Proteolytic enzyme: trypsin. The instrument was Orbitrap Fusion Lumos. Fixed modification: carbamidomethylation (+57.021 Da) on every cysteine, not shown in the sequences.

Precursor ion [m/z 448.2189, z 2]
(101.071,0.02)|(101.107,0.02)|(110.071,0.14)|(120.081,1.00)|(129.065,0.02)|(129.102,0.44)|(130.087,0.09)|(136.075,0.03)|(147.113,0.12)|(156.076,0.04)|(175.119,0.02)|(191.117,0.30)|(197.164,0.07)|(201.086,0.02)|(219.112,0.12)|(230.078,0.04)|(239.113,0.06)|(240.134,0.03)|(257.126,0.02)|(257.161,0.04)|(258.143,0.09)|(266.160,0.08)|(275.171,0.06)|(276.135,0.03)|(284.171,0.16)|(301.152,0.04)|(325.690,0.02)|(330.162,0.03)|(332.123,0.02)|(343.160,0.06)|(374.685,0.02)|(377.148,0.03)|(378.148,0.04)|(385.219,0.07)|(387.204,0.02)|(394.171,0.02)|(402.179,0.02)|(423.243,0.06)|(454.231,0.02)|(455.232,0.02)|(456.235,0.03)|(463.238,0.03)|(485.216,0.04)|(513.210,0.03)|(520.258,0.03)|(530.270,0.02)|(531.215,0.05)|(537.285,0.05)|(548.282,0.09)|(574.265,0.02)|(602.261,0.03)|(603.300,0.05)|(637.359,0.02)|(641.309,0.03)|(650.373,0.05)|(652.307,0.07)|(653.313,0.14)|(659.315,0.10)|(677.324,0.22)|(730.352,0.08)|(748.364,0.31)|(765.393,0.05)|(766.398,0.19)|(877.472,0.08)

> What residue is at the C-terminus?
K (lysine).

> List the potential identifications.
FAEYTHK, probability 0.99

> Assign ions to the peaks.
K immonium	101.11
H immonium	110.07
F immonium	120.08
y1-H2O	129.10
y1-NH3	130.09
Y immonium	136.08
y1	147.11
a2	191.12
int(AE)	201.09
b2	219.11
int(TH)	239.11
y2-H2O	266.16
y2	284.17
y5-H2O^2	330.16
y6^2	374.69
y3	385.22
int(YTH)	402.18
y4-H2O	530.27
int(EYTH)	531.22
y4	548.28
y5-H2O	659.32
y5	677.32
y6-H2O	730.35
y6	748.36

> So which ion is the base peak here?
m/z 120.081 = F immonium; the immonium ion of phenylalanine.